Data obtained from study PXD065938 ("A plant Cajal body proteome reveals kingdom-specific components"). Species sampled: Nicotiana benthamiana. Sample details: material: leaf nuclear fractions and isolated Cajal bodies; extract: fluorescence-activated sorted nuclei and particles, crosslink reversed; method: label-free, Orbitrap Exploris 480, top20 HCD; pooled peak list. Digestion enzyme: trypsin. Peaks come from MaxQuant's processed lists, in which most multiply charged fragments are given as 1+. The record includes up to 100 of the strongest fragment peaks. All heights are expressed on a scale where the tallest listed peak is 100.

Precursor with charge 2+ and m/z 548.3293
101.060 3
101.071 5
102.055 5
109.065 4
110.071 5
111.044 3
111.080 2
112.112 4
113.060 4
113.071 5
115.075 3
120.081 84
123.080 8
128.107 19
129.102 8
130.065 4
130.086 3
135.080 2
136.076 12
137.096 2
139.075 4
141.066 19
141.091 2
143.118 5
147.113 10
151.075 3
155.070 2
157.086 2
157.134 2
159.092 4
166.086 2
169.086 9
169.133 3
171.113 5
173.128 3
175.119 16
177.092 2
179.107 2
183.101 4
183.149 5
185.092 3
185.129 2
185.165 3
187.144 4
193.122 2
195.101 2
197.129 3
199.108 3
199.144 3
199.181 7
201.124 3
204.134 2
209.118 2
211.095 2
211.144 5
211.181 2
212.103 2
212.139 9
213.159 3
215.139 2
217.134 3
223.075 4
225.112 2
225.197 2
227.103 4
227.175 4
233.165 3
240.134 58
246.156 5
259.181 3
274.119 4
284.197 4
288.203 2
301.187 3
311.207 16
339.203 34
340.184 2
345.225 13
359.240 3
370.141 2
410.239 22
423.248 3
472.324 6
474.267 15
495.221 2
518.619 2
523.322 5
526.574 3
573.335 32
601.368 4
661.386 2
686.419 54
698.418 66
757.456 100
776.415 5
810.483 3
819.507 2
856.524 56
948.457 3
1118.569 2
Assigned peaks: y1 175.119, y2 288.203, y3 345.225, y4 474.267, y5 573.335, y6 686.419, y7 757.456, y8 856.524, b2 141.066, b3 240.134, b4 339.203, b5 410.239, b6 523.322, a2 113.071, a3 212.139, a4 311.207, internal-VA-CO 143.118, internal-AL-CO 157.134, internal-VA 171.113, internal-AL 185.129, internal-LV-CO 185.165, internal-VV 199.144, internal-LV 213.159, internal-VAL 284.197, immonium E 102.055
Assignment: [+26.0157]-GGVVALVEGLR
Confidence: probable
Calculated mass: 1094.6448 Da
Precursor error: -0.7 ppm
Bonds covered: 9 of 10
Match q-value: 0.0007
Observed mass: 1094.644 Da
Residues whose order the peaks leave open: G1-G2